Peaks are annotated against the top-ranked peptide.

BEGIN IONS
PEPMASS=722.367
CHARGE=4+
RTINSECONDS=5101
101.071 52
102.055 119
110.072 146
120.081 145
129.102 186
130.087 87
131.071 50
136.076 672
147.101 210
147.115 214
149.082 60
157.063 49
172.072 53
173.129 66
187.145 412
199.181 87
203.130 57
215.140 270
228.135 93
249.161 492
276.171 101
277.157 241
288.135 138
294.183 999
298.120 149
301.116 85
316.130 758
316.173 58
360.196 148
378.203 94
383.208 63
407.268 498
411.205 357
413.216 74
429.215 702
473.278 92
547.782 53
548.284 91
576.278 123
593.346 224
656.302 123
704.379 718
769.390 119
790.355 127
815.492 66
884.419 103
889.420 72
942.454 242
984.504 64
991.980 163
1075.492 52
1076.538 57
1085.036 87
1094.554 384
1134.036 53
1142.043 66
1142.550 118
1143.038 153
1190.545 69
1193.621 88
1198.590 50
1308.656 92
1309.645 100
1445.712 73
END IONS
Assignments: 136.076 imm Y | 249.161 a2 | 1094.554 y9 | 942.454 y16++ | 277.157 b2 | 147.115 y1 | 129.102 y1-H2O | 991.980 y17++ | 360.196 b3-H2O | 110.072 imm H | 120.081 imm F | 656.302 y5 | 769.390 y6 | 102.055 imm E | 1142.550 y20++ M+1 | 884.419 y7 | 378.203 b3 | 473.278 b4-H2O | 1308.656 y11 | 1193.621 y10 | 1085.036 y19++ | 130.087 y1-NH3 | 301.116 int(NGE) | 413.216 y3 | 1445.712 y12 | 1142.043 y20++ | 1076.538 y9-H2O | 547.782 y9++ | 1198.590 y21++
Top hit: YLTLLNGEVGSFFHDVPLDLNEHEK
Confidence: 99%
Modified residues: none | Molecular formula: C132H196N32O41 | Calculated mass: 2885.4236 Da | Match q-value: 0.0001 | Protein's organism: Saccharomyces cerevisiae | Order not fixed by the main ion series: Y1-L2, G7-E8, G10-F13, P17-L18, N21-E22, H23-E24

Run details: The specimen is from Saccharomyces cerevisiae. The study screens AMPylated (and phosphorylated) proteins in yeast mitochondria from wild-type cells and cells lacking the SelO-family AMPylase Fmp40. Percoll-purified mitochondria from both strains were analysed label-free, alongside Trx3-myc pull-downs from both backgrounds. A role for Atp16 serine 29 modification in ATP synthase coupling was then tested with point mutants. Experimental condition: material: mitochondria; genotype: fmp40 deletion; method: Orbitrap Exploris 480, DDA positive mode. Proteins were digested with trypsin. The technique used to fragment the peptides was HCD.